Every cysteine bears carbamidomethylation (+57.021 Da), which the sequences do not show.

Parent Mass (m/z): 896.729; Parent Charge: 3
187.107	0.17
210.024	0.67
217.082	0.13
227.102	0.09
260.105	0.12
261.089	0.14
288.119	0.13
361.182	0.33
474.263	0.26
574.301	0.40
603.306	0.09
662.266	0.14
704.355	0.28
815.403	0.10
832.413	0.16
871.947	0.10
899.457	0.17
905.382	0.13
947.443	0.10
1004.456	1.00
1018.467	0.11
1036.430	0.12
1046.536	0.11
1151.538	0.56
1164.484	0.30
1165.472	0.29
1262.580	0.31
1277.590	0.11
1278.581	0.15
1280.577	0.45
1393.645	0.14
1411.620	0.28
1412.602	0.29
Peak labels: 361.182 y3 +GER, 474.263 y4 +I, 603.306 y5 +E, 704.355 y6 +T, 832.413 y7 +Q, 947.443 y8 +D, 1004.456 y9 +G, 1151.538 y10 +F, 1280.577 y11 +E, 1411.620 y12 +M, 260.105 b2 +VC, 662.266 b5 +CLE, 905.382 b7 +KD, 1036.430 b8 +M, 1164.484 b9 +Q, 1277.590 b10 +I, 815.403 y7-17, 1262.580 y11-18, 261.089 ME internal
Assignment: VCCLEKDMQIMEFGDQTEIGER (0.99)
Modified residues: only the fixed ones
Chemical formula: C110H178N30O40S4
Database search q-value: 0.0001
Neutral mass: 2687.165 Da

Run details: The biological source of the sample is Arabidopsis thaliana. Flower buds lysed in Tris/NaCl/Triton buffer; anti-GFP (or anti-HA control) magnetic microbead IP on MACS columns; on-bead elution, trypsin digestion; nanoLC-MS/MS on EASY-nLC 1000 with Q Exactive Plus. Experimental condition: strain: Col-0; material: flower buds. Protease: trypsin.